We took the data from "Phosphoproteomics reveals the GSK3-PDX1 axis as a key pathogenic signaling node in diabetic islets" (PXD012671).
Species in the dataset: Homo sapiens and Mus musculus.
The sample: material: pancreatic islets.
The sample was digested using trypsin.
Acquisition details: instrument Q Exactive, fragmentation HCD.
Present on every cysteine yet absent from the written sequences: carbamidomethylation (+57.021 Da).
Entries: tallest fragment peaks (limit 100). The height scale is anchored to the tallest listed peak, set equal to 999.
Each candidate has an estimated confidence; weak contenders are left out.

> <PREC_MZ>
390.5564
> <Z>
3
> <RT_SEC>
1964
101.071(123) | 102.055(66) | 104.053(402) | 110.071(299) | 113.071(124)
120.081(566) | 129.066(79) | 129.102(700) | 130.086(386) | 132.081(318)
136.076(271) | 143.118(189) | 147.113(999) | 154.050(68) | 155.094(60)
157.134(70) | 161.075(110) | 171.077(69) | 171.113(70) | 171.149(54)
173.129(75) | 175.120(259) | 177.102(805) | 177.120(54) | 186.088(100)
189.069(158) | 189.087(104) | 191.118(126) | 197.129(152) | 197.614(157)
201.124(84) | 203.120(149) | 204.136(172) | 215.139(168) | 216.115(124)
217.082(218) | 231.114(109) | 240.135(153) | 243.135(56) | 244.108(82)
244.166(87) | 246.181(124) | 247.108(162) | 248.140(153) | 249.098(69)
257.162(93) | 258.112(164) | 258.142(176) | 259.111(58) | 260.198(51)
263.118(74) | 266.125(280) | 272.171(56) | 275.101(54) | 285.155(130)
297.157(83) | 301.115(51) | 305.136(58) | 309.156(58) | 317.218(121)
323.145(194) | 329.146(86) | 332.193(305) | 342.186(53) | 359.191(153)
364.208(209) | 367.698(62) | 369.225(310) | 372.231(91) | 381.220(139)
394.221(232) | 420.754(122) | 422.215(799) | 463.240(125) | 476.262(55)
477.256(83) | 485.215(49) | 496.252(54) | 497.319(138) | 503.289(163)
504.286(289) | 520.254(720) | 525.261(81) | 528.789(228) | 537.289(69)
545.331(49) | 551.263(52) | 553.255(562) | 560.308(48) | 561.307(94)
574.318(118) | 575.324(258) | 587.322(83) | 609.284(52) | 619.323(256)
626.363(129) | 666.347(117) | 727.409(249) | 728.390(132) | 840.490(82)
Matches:
1. LSEITEKPPR [0.90]
Chemical formula: C51H88N14O17
Precursor error: +1.9 ppm
Explained intensity: 12%
Bonds covered: 9 of 9
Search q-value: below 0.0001
Neutral mass: 1168.647 Da
Order not fixed by the main ion series: none
Fragment matches: {"immonium E": 102.055, "a2": 173.129, "y1": 175.120, "b2": 201.124, "y2": 272.171, "y6++": 364.208, "y3": 369.225, "y7++": 420.754, "y8-H2O++": 476.262, "y4": 497.319, "y9++": 528.789, "y5": 626.363, "y6": 727.409, "y7": 840.490}